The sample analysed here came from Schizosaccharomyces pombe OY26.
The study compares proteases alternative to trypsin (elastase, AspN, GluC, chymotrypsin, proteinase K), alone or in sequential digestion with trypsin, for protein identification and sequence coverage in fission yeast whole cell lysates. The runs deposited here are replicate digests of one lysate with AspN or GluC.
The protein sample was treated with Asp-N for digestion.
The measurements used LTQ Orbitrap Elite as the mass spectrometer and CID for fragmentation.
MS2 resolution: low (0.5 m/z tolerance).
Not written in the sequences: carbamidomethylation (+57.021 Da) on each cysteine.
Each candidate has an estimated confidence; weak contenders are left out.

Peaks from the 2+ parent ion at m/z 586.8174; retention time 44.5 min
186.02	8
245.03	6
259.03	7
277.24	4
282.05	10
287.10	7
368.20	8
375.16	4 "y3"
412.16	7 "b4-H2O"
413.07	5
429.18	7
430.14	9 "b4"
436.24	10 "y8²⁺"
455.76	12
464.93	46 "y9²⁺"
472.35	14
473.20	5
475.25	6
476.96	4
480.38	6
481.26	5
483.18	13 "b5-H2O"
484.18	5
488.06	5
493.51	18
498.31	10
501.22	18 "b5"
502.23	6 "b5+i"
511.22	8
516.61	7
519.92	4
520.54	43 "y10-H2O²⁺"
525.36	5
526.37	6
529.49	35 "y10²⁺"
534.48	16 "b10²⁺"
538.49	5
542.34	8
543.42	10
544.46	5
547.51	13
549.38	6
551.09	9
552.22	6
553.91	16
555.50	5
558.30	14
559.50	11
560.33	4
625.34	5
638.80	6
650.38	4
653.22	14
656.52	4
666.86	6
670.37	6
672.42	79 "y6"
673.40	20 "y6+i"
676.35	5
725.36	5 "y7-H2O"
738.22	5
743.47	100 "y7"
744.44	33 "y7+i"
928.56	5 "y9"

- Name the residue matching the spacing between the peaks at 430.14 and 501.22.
  The residue matching the gap of 71.08 is alanine (A), residue mass 71.04.

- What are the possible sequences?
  {"DEGKASPILRS": "98%"}

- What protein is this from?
  Uncharacterized protein C19F5.03 (SPBC19F5.03, O60162), residues 133 to 143.

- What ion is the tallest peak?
  At m/z 743.47 the ion is y7, which denotes the last 7 residues (ASPILRS), charge 1+.